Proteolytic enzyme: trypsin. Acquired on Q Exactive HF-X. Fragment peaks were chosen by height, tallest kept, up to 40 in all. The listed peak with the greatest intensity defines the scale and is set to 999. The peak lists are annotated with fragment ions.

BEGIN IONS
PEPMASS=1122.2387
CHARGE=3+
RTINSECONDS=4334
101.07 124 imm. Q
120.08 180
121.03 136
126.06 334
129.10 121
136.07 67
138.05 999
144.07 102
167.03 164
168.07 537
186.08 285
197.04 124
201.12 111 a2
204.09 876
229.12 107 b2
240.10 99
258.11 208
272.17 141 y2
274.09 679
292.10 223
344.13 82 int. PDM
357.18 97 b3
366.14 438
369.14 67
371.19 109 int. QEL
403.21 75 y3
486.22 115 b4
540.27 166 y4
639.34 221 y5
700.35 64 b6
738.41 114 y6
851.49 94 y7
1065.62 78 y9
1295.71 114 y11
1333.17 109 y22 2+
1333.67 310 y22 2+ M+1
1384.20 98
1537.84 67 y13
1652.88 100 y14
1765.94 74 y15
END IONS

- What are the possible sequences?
  VEQELTPDMLQEWLDELTETLLVVHMPR
Probability: 0.90

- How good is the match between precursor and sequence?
  The calculated m/z equals 1122.2316; accordingly, the error equals +6.3 ppm.

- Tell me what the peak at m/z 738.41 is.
  Identity of m/z 738.41: y6 - the last 6 residues (VVHMPR), charge 1+.

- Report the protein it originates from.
  Antithrombin-III (SERPINC1, P41361, Bos taurus), residues 328 to 355.

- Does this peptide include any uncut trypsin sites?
  The peptide contains none.